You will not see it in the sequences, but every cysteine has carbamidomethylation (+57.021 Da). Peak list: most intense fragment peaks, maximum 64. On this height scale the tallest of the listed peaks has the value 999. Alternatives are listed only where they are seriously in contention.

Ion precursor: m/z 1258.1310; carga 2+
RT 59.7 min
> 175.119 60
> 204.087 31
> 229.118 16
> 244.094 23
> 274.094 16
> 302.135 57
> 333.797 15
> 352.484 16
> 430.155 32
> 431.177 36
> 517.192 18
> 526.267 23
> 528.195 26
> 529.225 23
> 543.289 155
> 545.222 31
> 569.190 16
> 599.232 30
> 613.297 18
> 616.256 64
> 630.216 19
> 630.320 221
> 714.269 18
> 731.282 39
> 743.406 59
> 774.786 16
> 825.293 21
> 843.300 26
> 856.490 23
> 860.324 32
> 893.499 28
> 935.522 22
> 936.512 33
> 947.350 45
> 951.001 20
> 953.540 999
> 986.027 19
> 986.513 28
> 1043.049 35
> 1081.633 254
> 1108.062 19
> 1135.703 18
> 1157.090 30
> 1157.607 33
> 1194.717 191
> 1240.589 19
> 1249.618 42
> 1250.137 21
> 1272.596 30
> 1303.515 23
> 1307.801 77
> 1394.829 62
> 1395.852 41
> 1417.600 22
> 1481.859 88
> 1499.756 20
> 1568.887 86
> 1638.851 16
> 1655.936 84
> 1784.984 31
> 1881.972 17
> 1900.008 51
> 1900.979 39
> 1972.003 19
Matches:
1. SDVENADESSSSILKPLISPAAER: confident, 99%
Molecular formula: C105H175N29O42
Monoisotopic mass: 2514.2449 Da
Mass error: +1.0 ppm
Intensity explained: 85%
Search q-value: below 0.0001
Source protein: Anion exchange protein (SLC4A4, A0A6J2DCM5)
Position in protein: 99-122
Precursor neutral mass: 2514.247 Da
Assigned peaks:
> 175.119 60 <y1>
> 204.087 31 <?>
> 229.118 16 <internal VE>
> 244.094 23 <internal EN>
> 274.094 16 <?>
> 302.135 57 <b3>
> 333.797 15 <?>
> 352.484 16 <?>
> 430.155 32 <internal ENAD>
> 431.177 36 <b4>
> 517.192 18 <?>
> 526.267 23 <y5-NH3>
> 528.195 26 <b5-NH3>
> 529.225 23 <?>
> 543.289 155 <y5>
> 545.222 31 <b5>
> 569.190 16 <?>
> 599.232 30 <b6-NH3>
> 613.297 18 <y6-NH3>
> 616.256 64 <b6>
> 630.216 19 <?>
> 630.320 221 <y6>
> 714.269 18 <b7-NH3>
> 731.282 39 <b7>
> 743.406 59 <y7>
> 774.786 16 <?>
> 825.293 21 <?>
> 843.300 26 <b8-NH3>
> 856.490 23 <y8>
> 860.324 32 <b8>
> 893.499 28 <?>
> 935.522 22 <y9-H2O>
> 936.512 33 <y9-NH3>
> 947.350 45 <b9>
> 951.001 20 <?>
> 953.540 999 <y9>
> 986.027 19 <y19 2+>
> 986.513 28 <?>
> 1043.049 35 <y20 2+>
> 1081.633 254 <y10>
> 1108.062 19 <?>
> 1135.703 18 <?>
> 1157.090 30 <y22 2+>
> 1157.607 33 <?>
> 1194.717 191 <y11>
> 1240.589 19 <?>
> 1249.618 42 <parent-NH3 2+>
> 1250.137 21 <?>
> 1272.596 30 <?>
> 1303.515 23 <b13-H2O>
> 1307.801 77 <y12>
> 1394.829 62 <y13>
> 1395.852 41 <?>
> 1417.600 22 <b14-NH3>
> 1481.859 88 <y14>
> 1499.756 20 <?>
> 1568.887 86 <y15>
> 1638.851 16 <?>
> 1655.936 84 <y16>
> 1784.984 31 <y17>
> 1881.972 17 <y18-H2O>
> 1900.008 51 <y18>
> 1900.979 39 <?>
> 1972.003 19 <?>

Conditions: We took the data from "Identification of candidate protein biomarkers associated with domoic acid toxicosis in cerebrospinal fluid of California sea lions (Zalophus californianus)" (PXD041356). Organism(s): Zalophus californianus. The sample: material: cerebrospinal fluid; setting: stranded animals in rehabilitation, collected post-mortem. The digestion used trypsin. Spectra from Orbitrap Fusion Lumos.